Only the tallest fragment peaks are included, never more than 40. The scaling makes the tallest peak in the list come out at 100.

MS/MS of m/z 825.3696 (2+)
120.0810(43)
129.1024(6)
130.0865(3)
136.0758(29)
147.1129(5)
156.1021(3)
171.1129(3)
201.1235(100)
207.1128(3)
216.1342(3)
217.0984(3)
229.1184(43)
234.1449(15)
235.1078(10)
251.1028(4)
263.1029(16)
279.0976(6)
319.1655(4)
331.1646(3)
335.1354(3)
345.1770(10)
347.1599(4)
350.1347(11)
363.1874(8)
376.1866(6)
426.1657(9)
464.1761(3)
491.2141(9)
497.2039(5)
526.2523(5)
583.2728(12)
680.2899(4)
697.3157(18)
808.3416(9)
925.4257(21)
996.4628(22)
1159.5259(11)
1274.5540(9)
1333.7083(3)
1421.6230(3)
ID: DIFDYAVENGYESK
Certainty: secure
Modified residues: none; Calculated monoisotopic mass: 1648.7257 Da; Mass error: -0.6 ppm; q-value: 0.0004; Protein match: Translation initiation factor eIF2B subunit gamma (LOC118261927, A0A2H1V500); Order not fixed by the main ion series: D1-I2, V7-E8
Fragment matches: [(147.11, "y1"), (234.14, "y2"), (363.19, "y3"), (526.25, "y4"), (583.27, "y5"), (697.32, "y6"), (925.43, "y8"), (996.46, "y9"), (1159.53, "y10"), (1274.55, "y11"), (1421.62, "y12"), (229.12, "b2"), (376.19, "b3"), (491.21, "b4"), (129.10, "y1-H2O"), (130.09, "y1-NH3"), (216.13, "y2-H2O"), (345.18, "y3-H2O"), (680.29, "y6-NH3"), (808.34, "y7-H2O"), (201.12, "a2"), (171.11, "internal AV"), (207.11, "internal YA-CO"), (235.11, "internal YA"), (251.10, "internal DY-CO"), (263.10, "internal FD"), (279.10, "internal DY"), (335.14, "internal NGY"), (350.13, "internal DYA"), (426.17, "internal FDY"), (464.18, "internal ENGY"), (497.20, "internal FDYA"), (120.08, "F immonium"), (136.08, "Y immonium")]

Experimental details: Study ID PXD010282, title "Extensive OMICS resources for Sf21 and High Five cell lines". The study covers Spodoptera frugiperda and Trichoplusia ni. Sample details: strain: Sf21; material: cells; extract: tryptic peptides, high pH reversed-phase prefractionated; method: MaxQuant Andromeda peak list, HCD FTMS. The sample was digested using trypsin. These are deconvoluted peaks, so an ion of higher charge, the precursor included, can appear at its 1+ m/z.